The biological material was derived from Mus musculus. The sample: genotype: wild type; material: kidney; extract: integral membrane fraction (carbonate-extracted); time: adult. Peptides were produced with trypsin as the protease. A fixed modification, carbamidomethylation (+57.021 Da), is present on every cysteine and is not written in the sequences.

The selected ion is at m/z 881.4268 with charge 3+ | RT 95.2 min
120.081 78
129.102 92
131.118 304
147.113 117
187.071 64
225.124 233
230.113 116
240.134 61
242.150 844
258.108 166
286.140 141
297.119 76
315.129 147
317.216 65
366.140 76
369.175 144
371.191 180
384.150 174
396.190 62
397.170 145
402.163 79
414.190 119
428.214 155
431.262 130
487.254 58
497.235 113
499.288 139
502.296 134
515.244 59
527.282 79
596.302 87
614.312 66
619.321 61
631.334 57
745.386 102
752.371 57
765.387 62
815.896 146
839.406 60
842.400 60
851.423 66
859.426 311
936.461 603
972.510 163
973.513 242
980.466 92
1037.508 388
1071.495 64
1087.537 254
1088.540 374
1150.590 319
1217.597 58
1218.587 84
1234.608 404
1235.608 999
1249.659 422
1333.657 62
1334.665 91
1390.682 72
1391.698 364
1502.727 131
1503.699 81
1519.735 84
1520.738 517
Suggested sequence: TQNQPPVLEDTPDNIETGSVCTKV
Probability: 90%
Elemental formula: C110H180N30O43S
Calculated mass: 2641.2541 Da
Precursor error: +1.7 ppm
Share of listed intensity explained: 13%
Protein match: Solute carrier family 23 member 1 (Slc23a1, Q9Z2J0)
Position in protein: 582-605
Labelled peaks:
ion	m/z
b2	230.11
b7	765.39
y8	851.42
y9	980.47
y19 2+	1037.51
y14-H2O	1502.73
y14-NH3	1503.70
y14	1520.74
Probably co-isolated: IQEGVFDINNEANGIK, 2+, precursor 880.95. Ions: y1 147.11, b2 242.15, y3 317.22, b3 371.19, b4 428.21, y4 431.26, y5 502.30, b5 527.28, y7 745.39, y8 859.43, y9 972.51, y10 1087.54, y11 1234.61, y14 1519.74